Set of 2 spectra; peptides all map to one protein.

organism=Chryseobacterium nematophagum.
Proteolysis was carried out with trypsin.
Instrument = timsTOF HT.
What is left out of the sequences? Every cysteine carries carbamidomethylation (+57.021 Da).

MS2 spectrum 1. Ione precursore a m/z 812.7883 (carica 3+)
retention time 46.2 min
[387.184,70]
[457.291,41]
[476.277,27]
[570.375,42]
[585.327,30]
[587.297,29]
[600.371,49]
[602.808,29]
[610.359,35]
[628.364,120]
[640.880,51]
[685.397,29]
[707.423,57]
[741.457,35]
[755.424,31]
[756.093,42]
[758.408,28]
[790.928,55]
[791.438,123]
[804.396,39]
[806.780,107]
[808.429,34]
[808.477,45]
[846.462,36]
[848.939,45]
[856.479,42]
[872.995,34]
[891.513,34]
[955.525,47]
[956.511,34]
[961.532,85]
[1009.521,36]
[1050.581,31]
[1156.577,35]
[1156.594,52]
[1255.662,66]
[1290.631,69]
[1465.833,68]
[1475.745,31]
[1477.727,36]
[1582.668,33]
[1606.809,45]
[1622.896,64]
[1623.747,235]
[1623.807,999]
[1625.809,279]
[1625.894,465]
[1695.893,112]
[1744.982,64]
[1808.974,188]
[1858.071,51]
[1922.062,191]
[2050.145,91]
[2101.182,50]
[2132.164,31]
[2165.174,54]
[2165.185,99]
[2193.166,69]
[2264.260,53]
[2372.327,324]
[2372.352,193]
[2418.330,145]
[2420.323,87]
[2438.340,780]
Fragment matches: y4 457.291, y5 570.375, y6 707.423, y7 808.477, y8 955.525, y11++ 640.880, y14 1465.833, y15++ 790.928, y16 1695.893, y17 1808.974, y18 1922.062, y18++ 961.532, y19 2050.145, y20 2165.174, y21 2264.260, y21+++ 755.424, b4 387.184, b6 628.364, b7 741.457, b8 856.479, b12 1156.577, b13 1255.662, b21 2193.166, y7-NH3 791.438, y8-CH4SO 891.513, y9-H2O 1050.581, y17-CH4SO 1744.982, y20-CH4SO 2101.182, b6-H2O 610.359, a6 600.371, prec-H2O+++ 806.780
Sequence: ATVDKILDDGGAVILM[+15.9949]THLGRPK
Estimated confidence: 99%

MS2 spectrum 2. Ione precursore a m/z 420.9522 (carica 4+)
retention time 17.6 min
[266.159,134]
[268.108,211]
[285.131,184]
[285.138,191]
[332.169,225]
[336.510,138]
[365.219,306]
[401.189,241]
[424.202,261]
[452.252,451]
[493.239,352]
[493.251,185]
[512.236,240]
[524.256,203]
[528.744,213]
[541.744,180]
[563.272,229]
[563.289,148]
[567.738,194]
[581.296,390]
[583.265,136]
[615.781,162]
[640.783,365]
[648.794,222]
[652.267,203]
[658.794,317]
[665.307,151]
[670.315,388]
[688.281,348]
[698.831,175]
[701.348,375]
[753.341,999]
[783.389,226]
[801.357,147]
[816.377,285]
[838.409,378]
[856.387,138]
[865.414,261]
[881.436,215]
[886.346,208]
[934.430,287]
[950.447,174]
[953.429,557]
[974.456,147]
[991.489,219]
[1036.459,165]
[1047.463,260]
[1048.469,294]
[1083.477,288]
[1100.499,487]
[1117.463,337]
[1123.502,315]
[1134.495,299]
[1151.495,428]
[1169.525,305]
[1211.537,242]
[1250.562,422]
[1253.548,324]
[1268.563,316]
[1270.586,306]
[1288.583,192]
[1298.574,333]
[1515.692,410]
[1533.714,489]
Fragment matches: y3 365.219, y4 452.252, y5 581.296, y7 753.341, y8 881.436, y11 1268.563, y12++ 698.831, y13 1533.714, b2 285.138, b8++ 493.239, b9 1100.499, b11++ 658.794, b13+++ 512.236, y5-H2O 563.289, y11-H2O 1250.562, y13-H2O 1515.692, b4-H2O 524.256, b9-NH3 1083.477, b9-H2O++ 541.744, b10-H2O 1211.537, b11-H2O 1298.574
Sequence: FHKEEEKGDESFAK
Estimated confidence: 99%

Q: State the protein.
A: Phosphoglycerate kinase (pgk, A0A3M7LE31).

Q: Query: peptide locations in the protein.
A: ATVDKILDDGGAVILMTHLGRPK (41-63), FHKEEEKGDESFAK (118-131).

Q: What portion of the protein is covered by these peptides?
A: The peptides cover 37 of the 396 residues, i.e. 9%.